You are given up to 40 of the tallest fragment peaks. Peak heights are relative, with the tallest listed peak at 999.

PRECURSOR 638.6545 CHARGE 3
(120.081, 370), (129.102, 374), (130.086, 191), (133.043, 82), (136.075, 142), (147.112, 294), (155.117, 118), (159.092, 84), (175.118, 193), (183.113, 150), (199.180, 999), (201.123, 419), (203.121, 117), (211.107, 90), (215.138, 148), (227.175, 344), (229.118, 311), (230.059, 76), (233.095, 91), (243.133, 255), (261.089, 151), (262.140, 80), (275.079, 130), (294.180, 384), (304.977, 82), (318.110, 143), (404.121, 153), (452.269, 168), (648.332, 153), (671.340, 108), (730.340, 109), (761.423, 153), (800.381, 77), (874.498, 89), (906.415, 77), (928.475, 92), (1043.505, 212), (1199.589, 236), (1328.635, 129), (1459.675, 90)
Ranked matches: {"LLEVMEGVDKETFEFK": "99%"}
Mods: none
Elemental formula: C87H136N18O28S
Theoretical neutral mass: 1912.9492 Da
Bond coverage: 10 of 15
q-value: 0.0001
From protein: E3 ubiquitin-protein ligase HECTD3 (Hectd3, Q3U487)
Residues: 648-663
Organism: Mus musculus
Observed mass: 1912.942 Da
Residues whose order the peaks leave open: E3-V4, G7-V8, T12-E14
Fragment matches:
120.081,imm. F
129.102,y1-H2O
130.086,y1-NH3
147.112,y1
199.180,a2
201.123,int(EV-CO)
211.107,int(EV-H2O)
215.138,int(LE-CO)
227.175,b2
229.118,int(EV)
233.095,int(ME-CO)
243.133,int(LE)
261.089,int(ME)
294.180,y2
318.110,int(MEG)
671.340,y5
730.340,y12^2
800.381,y6
928.475,y7
1043.505,y8
1199.589,y10
1328.635,y11
1459.675,y12
Likely interfering peptide: C[Carbamidomethyl]NEIISWLDK (2+), giving y2 262.140, b2 275.079, b3 404.121, y5 648.332, y6 761.423, y7 874.498

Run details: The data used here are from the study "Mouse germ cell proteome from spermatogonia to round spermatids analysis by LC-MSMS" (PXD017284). The sample was obtained from Mus musculus. Conditions of this sample: material: male germ cells; fraction: fraction 2. The digest was prepared with trypsin. The fragmentation method was HCD, and the measurements were made on Q Exactive HF.